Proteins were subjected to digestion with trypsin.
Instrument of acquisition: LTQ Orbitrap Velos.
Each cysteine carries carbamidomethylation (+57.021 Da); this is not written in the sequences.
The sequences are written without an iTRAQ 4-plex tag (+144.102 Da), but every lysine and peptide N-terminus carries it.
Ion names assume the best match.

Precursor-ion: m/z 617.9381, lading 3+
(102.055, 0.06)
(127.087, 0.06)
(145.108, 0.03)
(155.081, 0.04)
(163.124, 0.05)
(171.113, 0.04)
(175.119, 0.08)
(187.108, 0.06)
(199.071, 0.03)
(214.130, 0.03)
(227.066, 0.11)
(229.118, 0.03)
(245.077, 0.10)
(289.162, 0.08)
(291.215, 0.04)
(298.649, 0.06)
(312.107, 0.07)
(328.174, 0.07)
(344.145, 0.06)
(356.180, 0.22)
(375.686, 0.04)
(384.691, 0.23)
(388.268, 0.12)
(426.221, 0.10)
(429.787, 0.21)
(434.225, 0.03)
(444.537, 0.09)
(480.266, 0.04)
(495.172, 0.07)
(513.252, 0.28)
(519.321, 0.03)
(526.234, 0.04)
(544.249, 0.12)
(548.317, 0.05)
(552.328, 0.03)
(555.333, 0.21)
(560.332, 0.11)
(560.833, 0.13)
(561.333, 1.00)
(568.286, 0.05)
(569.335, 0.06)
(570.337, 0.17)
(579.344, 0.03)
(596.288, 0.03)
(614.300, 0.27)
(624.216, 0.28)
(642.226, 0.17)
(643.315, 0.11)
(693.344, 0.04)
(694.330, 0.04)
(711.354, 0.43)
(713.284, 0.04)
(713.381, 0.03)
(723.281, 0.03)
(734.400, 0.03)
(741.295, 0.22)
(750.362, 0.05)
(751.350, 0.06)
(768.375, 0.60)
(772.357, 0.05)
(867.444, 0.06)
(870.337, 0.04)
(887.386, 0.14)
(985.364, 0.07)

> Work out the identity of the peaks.
768.375 y7 | 711.354 y6 | 624.216 b4-H2O | 513.252 y4 | 614.300 y5 | 384.691 y7^2 | 741.295 b5 | 356.180 y6^2 | 642.226 b4 | 887.386 b7-H3PO4 | 544.249 b4-H3PO4 | 643.315 b5-H3PO4 | 227.066 ED-H2O internal | 245.077 ED internal | 426.221 y3 | 175.119 y1 | 289.162 y2 | 328.174 b2-H3PO4 | 495.172 b3-H2O | 985.364 b7 | 312.107 b1 | 751.350 y7-NH3 | 102.055 imm. E | 127.087 GP-CO internal | 867.444 y8 | 298.649 y5-H2O^2 | 344.145 VED internal | 772.357 b6-H3PO4 | 750.362 y7-H2O | 375.686 y7-H2O^2 | 155.081 GP internal | 870.337 b6 | 694.330 y6-NH3 | 693.344 y6-H2O | 434.225 y8^2 | 229.118 EV internal | 145.108 cleaved tag | 723.281 b5-H2O | 596.288 y5-H2O

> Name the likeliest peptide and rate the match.
1) S[Phospho]NSEVEDVGPTSHNR: 99%

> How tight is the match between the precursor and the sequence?
m/z calculated: 617.9379. Resulting error: +0.4 ppm.

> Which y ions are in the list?
y1, y2, y3, y4, y5, y6, y7 and y8.

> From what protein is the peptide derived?
Probable ATP-dependent RNA helicase DDX10 (DDX10, Q13206), residues 829 to 843.

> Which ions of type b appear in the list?
b1, b4, b5, b6 and b7.